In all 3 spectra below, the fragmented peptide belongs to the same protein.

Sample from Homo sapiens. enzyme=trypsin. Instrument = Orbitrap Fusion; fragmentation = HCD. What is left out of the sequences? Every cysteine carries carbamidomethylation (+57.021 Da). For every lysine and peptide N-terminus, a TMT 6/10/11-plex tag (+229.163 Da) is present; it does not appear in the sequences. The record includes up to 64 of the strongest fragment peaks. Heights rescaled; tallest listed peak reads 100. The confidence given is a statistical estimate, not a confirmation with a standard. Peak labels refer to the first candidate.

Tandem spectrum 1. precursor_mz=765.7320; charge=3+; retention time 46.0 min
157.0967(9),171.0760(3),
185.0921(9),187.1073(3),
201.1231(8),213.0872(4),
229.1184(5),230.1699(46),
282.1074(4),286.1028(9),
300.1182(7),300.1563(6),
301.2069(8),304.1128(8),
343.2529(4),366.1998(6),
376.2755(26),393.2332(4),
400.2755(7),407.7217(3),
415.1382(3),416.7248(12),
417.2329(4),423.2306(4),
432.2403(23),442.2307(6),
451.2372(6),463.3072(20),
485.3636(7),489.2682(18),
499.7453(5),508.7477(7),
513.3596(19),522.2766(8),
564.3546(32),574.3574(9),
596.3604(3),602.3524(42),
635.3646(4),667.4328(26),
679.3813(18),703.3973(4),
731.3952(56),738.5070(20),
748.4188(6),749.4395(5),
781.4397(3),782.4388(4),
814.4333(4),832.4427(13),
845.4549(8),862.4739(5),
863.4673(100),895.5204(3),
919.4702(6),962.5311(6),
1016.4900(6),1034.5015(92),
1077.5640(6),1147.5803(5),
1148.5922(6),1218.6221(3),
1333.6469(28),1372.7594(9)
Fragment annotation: y1 (376.2755), y2 (463.3072), y3 (564.3546), y4 (679.3813), y6 (863.4673), y7 (962.5311), y8 (1077.5640), y9 (1148.5922), b1 (301.2069), b3 (489.2682), b4 (602.3524), b5 (731.3952), b6 (832.4427), b7 (919.4702), b8 (1034.5015), b9 (1147.5803), b10 (1218.6221), b11 (1333.6469), y6-H2O (845.4549), y6-H2O++ (423.2306), b6-H2O (814.4333), b8-H2O (1016.4900), a4 (574.3574), a5 (703.3973), int(PS-CO) (157.0967), int(PS) (185.0921), int(DI-CO) (201.1231), int(DI) (229.1184), int(PSD-H2O) (282.1074), int(TSD-H2O) (286.1028), int(PSD) (300.1182), int(GIE) (300.1563), int(TSD) (304.1128), cleaved tag (230.1699)
Peptide call: AMGIETSDIADVPSDTSK, confident

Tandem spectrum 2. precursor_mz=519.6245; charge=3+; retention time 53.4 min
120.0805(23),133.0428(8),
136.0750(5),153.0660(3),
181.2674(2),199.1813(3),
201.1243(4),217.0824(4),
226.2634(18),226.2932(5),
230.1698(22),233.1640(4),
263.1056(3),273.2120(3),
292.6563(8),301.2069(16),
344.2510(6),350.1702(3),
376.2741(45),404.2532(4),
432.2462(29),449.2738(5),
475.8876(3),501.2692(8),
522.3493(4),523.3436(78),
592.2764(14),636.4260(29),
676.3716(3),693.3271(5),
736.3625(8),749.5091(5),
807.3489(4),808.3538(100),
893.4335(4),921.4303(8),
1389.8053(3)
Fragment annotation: y1 (376.2741), y2 (523.3436), y3 (636.4260), y4 (749.5091), b1 (301.2069), b2 (432.2462), b3 (592.2764), b4 (693.3271), b5 (808.3538), b6 (921.4303), a1 (273.2120), a2 (404.2532), a6 (893.4335), int(TD) (217.0824), imm(F) (120.0805), imm(C(cam)) (133.0428), cleaved tag (230.1698)
Peptide call: AMCTDILFK, confident

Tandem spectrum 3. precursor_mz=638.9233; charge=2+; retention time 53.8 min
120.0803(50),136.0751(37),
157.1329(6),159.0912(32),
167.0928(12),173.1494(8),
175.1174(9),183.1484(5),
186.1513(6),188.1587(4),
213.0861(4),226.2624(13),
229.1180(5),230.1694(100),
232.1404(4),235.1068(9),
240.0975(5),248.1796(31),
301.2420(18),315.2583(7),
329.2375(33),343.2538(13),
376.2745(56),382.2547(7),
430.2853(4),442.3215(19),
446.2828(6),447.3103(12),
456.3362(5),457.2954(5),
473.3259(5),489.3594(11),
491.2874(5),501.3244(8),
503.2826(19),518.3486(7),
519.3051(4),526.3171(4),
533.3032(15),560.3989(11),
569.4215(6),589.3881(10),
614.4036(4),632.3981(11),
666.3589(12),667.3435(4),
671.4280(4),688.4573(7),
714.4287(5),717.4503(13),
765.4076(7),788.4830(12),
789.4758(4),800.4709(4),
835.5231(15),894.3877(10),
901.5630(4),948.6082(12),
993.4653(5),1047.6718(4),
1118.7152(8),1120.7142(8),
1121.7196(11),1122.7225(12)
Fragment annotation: y1 (376.2745), y2 (489.3594), y3 (560.3989), y4 (688.4573), y5 (835.5231), y6 (948.6082), b1 (329.2375), b2 (442.3215), b3 (589.3881), b4 (717.4503), b5 (788.4830), b6 (901.5630), y4-NH3 (671.4280), a1 (301.2420), imm(F) (120.0803), cleaved tag (230.1694)
Peptide call: VIFQALK, confident

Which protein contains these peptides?
1-phosphatidylinositol 4,5-bisphosphate phosphodiesterase beta-4 (PLCB4, Q15147).

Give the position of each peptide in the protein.
VIFQALK (181-187), AMCTDILFK (378-386), AMGIETSDIADVPSDTSK (854-871).

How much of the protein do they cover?
34 of its 1175 residues (3%).